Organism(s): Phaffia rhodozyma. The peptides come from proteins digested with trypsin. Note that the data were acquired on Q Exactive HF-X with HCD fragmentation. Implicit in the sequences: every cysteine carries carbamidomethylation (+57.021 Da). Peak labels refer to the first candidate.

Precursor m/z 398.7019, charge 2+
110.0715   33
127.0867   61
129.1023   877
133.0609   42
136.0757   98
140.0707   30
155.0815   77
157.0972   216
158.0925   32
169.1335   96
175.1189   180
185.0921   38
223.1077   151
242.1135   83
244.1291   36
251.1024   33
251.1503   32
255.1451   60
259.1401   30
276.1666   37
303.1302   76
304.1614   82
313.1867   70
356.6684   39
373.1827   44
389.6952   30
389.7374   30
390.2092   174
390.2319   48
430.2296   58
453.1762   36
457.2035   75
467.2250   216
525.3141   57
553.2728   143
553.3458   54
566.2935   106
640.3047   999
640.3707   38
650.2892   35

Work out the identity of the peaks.
175.1189 -> y1 | 276.1666 -> y2 | 390.2092 -> y3 | 553.2728 -> y4 | 640.3047 -> y5 | 157.0972 -> b2 | 244.1291 -> b3 | 158.0925 -> y1-NH3 | 259.1401 -> y2-NH3 | 373.1827 -> y3-NH3 | 129.1023 -> a2 | 389.6952 -> precursor-H2O++ | 223.1077 -> int. SY-CO | 251.1024 -> int. SY | 136.0757 -> immonium Y

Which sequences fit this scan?
1. GVSYNTR (prob. 99%)

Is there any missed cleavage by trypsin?
No site was missed.

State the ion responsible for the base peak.
m/z 640.3047 is labelled y5, which refers to the last 5 residues (SYNTR), charge 1+.

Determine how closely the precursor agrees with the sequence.
The calculated m/z is 398.7010, so the error is +2.2 ppm.